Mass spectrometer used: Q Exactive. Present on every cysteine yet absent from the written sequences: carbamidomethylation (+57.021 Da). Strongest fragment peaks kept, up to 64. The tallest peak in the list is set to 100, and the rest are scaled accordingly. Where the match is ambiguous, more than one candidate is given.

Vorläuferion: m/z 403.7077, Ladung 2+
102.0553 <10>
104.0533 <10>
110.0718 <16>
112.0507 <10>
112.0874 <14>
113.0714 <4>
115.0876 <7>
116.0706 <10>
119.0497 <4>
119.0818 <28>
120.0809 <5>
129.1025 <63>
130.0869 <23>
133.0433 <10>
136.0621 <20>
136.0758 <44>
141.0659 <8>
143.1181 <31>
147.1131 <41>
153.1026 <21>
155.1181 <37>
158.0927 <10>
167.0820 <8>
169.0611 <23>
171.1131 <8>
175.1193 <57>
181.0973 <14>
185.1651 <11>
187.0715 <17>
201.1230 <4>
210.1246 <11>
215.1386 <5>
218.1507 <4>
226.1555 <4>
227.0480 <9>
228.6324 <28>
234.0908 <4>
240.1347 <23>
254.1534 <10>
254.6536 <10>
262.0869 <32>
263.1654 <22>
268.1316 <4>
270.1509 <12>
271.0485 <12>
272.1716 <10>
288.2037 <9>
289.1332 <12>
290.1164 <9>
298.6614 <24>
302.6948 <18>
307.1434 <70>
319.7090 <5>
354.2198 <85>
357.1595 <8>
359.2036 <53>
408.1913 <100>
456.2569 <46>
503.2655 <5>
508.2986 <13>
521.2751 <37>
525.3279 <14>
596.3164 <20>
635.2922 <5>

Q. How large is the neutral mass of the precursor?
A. From (m/z − 1.00728) × 2 we get 805.401 Da.

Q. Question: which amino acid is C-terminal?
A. Lysine (K)

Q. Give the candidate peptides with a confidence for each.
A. EGVITCK
Confidence: secure, 99%

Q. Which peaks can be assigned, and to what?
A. a(1) (102.0553), y(1)-H2O (129.1025), y(1)-NH3 (130.0869), imm C(cam) (133.0433), y(1) (147.1131), b(2)-H2O (169.0611), b(2) (187.0715), b(3)-H2O (268.1316), y(2)-H2O (289.1332), y(2)-NH3 (290.1164), y(2) (307.1434), y(3) (408.1913), y(4)-H2O (503.2655), y(4) (521.2751)

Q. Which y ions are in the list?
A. y1, y2, y3 and y4.

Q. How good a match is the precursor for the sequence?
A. The m/z should be 403.7075 in theory, so the error is +0.6 ppm.